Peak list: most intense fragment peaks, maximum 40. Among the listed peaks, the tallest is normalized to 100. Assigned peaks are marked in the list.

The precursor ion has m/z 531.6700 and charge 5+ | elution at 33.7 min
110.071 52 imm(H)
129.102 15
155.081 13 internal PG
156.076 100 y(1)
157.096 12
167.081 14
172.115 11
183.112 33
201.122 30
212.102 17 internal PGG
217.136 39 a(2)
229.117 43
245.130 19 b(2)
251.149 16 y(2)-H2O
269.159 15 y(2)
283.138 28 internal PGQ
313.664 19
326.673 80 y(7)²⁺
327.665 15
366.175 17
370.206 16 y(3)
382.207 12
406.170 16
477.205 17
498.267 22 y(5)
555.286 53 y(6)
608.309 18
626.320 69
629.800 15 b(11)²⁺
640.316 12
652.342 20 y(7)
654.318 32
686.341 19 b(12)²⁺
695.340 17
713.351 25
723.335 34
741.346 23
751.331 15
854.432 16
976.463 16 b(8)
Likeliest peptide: MLLHSEQHPGQLKDNVSSPGGATIH as its M+1 isotope, probability 85%; anything else, probability 15%
Mods: none
Molecular formula: C113H181N35O37S
Monoisotopic mass: 2652.3078 Da
Bonds covered: 10 of 24
Protein's organism: Homo sapiens
Observed mass: 2653.314 Da (M+1 peak)
Order not fixed by the main ion series: M1-L2, L3-H8, P9-Q11, K13-S18, G21-A22

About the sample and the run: This one is from Homo sapiens. Fragmentation mode: HCD.